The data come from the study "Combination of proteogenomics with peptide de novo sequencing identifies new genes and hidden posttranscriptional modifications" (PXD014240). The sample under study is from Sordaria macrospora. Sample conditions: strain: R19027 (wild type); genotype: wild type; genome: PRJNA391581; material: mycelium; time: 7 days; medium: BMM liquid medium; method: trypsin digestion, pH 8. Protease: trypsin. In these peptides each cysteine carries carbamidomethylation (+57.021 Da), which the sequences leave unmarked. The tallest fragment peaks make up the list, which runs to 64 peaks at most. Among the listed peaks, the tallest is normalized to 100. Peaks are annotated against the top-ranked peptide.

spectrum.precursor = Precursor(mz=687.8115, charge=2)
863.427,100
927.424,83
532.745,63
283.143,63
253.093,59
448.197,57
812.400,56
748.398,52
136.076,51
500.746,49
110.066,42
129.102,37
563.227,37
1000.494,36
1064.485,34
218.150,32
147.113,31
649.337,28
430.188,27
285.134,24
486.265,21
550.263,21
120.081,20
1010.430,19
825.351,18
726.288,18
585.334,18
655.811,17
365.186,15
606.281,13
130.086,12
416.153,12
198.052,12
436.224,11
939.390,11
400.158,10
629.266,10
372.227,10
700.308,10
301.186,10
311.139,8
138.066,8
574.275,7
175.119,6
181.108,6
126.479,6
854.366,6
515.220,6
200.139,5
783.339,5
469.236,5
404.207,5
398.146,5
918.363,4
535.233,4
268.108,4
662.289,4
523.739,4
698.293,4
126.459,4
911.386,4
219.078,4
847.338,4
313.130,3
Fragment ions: 147.113 y1 +K | 218.150 y2 +A | 365.186 y3 +M(ox) | 436.224 y4 +A | 550.263 y5 +N | 649.337 y6 +V | 812.400 y7 +Y | 927.424 y8 +D | 1064.485 y9 +H | 532.745 y9(2+) | 606.281 y10(2+) +F | 311.139 b2 +YF | 448.197 b3 +H | 563.227 b4 +D | 726.288 b5 +Y | 825.351 b6 +V | 939.390 b7 +N | 1010.430 b8 +A | 129.102 y1-18 | 130.086 y1-17 | 200.139 y2-18 | 301.186 y3-64 | 372.227 y4-64 | 486.265 y5-64 | 585.334 y6-64 | 748.398 y7-64 | 863.427 y8-64 | 500.746 y9-64(2+) | 523.739 y9-18(2+) | 430.188 b3-18 | 283.143 a2 | 535.233 a4 | 698.293 a5 | 655.811 p-64(2+) | 219.078 internal AM(ox) | 253.093 internal HD | 285.134 internal FH | 416.153 internal HDY | 120.081 immonium F | 136.076 immonium Y
Ranking:
1) YFHDYVNAM(ox)AK (confidence 0.99)
Mods: oxidation on M9; Elemental formula: C63H87N15O18S; Calculated monoisotopic mass: 1373.6074 Da; Intensity explained: 84%; Backbone bonds with an ion: 10 of 10; From protein: beta-glucosidase (SMACR_02293, A0A8S8ZHS7); Location: 402-412